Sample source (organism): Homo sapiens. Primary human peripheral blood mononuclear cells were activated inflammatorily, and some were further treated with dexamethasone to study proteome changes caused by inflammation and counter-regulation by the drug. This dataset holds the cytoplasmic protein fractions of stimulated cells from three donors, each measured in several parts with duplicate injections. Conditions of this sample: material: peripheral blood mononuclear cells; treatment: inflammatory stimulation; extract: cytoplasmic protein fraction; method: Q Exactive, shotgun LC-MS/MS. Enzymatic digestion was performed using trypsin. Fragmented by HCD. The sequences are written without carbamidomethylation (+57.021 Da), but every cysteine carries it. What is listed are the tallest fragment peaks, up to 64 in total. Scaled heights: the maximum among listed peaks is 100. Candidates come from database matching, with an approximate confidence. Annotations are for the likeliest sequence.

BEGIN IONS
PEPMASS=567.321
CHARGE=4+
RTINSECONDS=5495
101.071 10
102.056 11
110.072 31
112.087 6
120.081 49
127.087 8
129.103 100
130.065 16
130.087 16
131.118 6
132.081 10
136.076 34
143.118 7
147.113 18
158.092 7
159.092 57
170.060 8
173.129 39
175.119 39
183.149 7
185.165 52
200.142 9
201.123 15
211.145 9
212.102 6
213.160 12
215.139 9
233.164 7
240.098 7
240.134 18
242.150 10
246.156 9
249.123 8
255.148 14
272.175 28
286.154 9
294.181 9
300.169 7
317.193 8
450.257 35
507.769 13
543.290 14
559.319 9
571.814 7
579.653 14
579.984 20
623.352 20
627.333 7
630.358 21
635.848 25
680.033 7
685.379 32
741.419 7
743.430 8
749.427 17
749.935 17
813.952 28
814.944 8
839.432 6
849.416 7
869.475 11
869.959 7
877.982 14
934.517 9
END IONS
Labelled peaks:
mz,ion
175.119,y1
246.156,y2
317.193,y3
543.290,y5
450.257,y8²⁺
507.769,y9²⁺
571.814,y10²⁺
635.848,y11²⁺
685.379,y12²⁺
749.427,y13²⁺
813.952,y14²⁺
877.982,y15²⁺
934.517,y16²⁺
623.352,y16³⁺
213.160,b2
158.092,y1-NH3
300.169,y3-NH3
627.333,y11-NH3²⁺
869.475,y15-NH3²⁺
185.165,a2
101.071,immonium Q
102.056,immonium E
112.087,immonium R-NH3
159.092,immonium W
749.935,y13²⁺ iso1
Peptide: IVWLQEKVQKDSLRPEAAR
ID confidence: firm
Chemical formula: C101H168N30O29 | Calculated monoisotopic mass: 2265.2593 Da | Intensity explained: 43% | From protein: Thimet oligopeptidase (THOP1, P52888) | Residues: 122-140 | Taxon: Homo sapiens | Observed mass: 2265.255 Da | Stretches of unproven order: I1-V2, S12-R14, P15-E16